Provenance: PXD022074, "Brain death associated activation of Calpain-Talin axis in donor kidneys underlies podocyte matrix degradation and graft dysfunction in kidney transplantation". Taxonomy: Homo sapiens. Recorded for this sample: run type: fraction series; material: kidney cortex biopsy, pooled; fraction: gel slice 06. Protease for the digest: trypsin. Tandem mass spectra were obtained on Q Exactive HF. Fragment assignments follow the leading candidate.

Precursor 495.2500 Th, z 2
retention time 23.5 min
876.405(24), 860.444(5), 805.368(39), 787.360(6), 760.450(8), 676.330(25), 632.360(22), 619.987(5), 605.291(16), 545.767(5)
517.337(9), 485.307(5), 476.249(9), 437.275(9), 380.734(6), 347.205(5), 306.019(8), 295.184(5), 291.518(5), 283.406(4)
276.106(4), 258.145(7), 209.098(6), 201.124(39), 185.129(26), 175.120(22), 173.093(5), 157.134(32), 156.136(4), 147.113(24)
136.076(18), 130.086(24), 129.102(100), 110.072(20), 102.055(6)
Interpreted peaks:
ion	m/z
y1+	175.12
y3+	347.21
y4+	476.25
y5+	605.29
y6+	676.33
y7+	805.37
y8+	876.41
b2+	185.13
y7-H2O+	787.36
a2+	157.13
imm E	102.06
Top hit: LAEAEETAR (high, 99%)
Mass error: +2.9 ppm
Matched intensity: 38%
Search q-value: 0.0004
Organism: Homo sapiens
Observed mass: 988.485 Da